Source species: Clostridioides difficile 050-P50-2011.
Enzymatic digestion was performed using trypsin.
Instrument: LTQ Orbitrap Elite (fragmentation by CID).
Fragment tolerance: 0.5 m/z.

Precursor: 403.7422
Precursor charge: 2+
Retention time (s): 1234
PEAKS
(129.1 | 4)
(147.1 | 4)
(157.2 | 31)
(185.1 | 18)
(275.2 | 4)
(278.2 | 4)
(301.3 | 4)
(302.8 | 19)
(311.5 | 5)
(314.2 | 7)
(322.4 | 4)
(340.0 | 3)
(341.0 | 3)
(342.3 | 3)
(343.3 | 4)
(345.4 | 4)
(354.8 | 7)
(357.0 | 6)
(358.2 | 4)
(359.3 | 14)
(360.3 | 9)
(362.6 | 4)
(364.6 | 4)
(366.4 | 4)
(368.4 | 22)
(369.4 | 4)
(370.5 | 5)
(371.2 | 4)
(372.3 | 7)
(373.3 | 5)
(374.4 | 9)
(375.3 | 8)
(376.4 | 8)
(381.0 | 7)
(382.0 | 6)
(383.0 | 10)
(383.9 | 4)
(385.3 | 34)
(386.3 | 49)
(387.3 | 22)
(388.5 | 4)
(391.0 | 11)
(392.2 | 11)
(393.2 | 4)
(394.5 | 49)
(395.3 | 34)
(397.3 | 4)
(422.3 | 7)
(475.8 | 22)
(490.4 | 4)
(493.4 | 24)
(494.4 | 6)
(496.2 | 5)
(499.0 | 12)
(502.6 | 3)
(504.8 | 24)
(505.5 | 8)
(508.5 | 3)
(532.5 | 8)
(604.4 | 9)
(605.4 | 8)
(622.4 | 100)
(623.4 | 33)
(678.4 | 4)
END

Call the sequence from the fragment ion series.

A neutral mass of 805.470 Da follows from the precursor at m/z 403.7422 with charge 2+.

y ions in order from the C-terminus, measured from water plus a proton (19.018):
y1 147.1: +128.1 = K/Q
y2 275.2: +128.1 = K/Q
y3 422.3: +147.1 = F
y4 493.4: +71.1 = A
y5 622.4: +129.0 = E
What remains between the final y ion and the whole peptide (MH+)? 184.1 = a gap that could be A + L/I, or P + S

From the N-terminus, the b series, with one proton (1.007) as its origin:
b2 185.1: +184.1 = a gap that could be A + L/I, or P + S
b3 314.2: +129.1 = E
b4 385.3: +71.1 = A
From the last b ion up to MH+ less water: 403.2 = an unassigned stretch

That gives [184.1 Da]EAF(K/Q)(K/Q); these steps do not settle the rest.

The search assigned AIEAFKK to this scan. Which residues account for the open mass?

184.1 = AI (calculated 184.121)
The whole peptide comes to 805.470 Da, against 805.470 measured.

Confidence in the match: near certain, 98%
Peak identities: 147.1 -> y1, 275.2 -> y2, 422.3 -> y3, 493.4 -> y4, 622.4 -> y5, 368.4 -> y6 2+, 185.1 -> b2, 314.2 -> b3, 385.3 -> b4, 129.1 -> y1-H2O, 604.4 -> y5-H2O, 157.2 -> a2, 394.5 -> precursor-H2O 2+, 494.4 -> y4 iso1, 623.4 -> y5 iso1